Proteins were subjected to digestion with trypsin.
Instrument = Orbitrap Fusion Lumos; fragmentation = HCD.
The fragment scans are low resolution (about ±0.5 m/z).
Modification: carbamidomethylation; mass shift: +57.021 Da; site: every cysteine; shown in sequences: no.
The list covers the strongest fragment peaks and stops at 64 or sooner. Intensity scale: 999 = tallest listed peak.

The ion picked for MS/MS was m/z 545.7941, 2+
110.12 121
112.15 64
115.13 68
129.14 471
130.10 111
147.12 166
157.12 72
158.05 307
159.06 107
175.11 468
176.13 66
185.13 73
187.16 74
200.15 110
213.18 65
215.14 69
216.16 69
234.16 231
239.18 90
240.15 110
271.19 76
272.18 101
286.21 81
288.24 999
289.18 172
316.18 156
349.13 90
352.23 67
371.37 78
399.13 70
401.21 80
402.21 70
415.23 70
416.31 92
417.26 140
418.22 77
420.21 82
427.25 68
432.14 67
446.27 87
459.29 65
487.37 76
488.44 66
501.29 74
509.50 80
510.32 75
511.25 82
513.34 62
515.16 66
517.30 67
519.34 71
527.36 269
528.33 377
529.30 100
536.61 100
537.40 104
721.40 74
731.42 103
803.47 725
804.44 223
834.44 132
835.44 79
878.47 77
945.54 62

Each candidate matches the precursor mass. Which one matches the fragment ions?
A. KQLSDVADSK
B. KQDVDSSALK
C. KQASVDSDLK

A, sequence KQLSDVADSK.

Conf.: very high
Identified fragments: y1-18 129.14, y1 147.12, y2-18 216.16, y2 234.16, b2-18 239.18, b2-17 240.15, y3 349.13, b3-18 352.23, y4 420.21, y5-18 501.29, y5 519.34, parent-18(2+) 536.61, y7 721.40, y8 834.44, y8 M+1 835.44, y9-17 945.54